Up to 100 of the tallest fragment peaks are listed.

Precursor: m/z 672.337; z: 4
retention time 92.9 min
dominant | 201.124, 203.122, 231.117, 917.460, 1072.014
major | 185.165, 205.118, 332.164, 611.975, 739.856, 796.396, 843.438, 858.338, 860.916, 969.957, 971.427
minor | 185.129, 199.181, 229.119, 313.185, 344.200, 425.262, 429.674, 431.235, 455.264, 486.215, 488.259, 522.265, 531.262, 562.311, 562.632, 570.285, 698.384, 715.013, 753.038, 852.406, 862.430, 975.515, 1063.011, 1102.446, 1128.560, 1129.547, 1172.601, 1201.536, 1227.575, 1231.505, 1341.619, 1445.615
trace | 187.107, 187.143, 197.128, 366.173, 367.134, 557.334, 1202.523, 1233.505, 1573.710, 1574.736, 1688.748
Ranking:
1. TVMVIPDDRMNEIMETLKDHLSV, fairly high, 90%
Molecular formula: C114H192N30O38S3 | Monoisotopic mass: 2685.3176 Da | Share of listed intensity explained: 34% | Bond coverage: 10 of 22 | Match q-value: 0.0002 | Source protein: BRCA2 and CDKN1A-interacting protein (Bccip, Q9CWI3) | Protein positions: 294-316
Interpreted peaks: 205.118 (y2) | 455.264 (y4) | 570.285 (y5) | 698.384 (y6) | 1172.601 (y10) | 1072.014 (y18(2+)) | 715.013 (y18(3+)) | 1128.560 (y19(2+)) | 862.430 (y22(3+)) | 201.124 (b2) | 332.164 (b3) | 431.235 (b4) | 187.107 (y2-H2O) | 1063.011 (y18-H2O(2+)) | 344.200 (internal MVI)

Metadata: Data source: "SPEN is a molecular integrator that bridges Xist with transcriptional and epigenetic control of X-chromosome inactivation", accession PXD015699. Sample species: Mus musculus. Sample conditions: material: nuclear extract; extract: GFP-trap immunoprecipitate. For digestion, trypsin was used. Which instrument and fragmentation? Q Exactive HF-X and HCD.